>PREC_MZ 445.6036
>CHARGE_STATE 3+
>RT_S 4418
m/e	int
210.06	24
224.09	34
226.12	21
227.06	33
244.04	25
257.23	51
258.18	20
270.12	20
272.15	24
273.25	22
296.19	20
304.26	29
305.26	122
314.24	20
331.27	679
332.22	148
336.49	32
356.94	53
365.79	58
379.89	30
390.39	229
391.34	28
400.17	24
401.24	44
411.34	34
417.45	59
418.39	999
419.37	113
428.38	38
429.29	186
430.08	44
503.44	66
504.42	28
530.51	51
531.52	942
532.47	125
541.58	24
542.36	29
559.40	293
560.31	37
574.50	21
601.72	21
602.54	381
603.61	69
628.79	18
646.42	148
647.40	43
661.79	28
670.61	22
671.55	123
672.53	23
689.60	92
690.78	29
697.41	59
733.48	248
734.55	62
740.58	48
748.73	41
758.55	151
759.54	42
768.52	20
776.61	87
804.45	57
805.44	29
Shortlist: {"(+304.21)-LLASSIN(+0.98)GVR": "95%"}
Chemical formula: C52[13C]7H104N14[15N]2O18
Precursor mass error: -0.0 ppm
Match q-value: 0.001
Protein: E3 ubiquitin-protein ligase TRIM32 (TRIM32, Q13049)
Residues: 51-60
Taxon: Homo sapiens
Precursor neutral mass: 1333.789 Da
Fragment matches:
331.27  y3
390.39  a1
418.39  b1
419.37  b1 iso1
429.29  y4-NH3
531.52  b8++ or b2
559.40  y5
560.31  y5 iso1
574.50  a3
602.54  b3
603.61  b3 iso1
646.42  y6
647.40  y6 iso1
671.55  b4-H2O
672.53  b4-H2O iso1
689.60  b4
690.78  b4 iso1
733.48  y7
734.55  y7 iso1
758.55  b5-H2O
759.54  b5-H2O iso1
776.61  b5
804.45  y8
805.44  y8 iso1

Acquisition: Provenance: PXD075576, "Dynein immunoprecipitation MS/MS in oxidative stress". Species of origin: Homo sapiens. Peptides were generated by digestion with trypsin. Instrument: Orbitrap Eclipse (fragmentation by HCD). Low-resolution MS/MS; allow 0.5 m/z on fragment masses.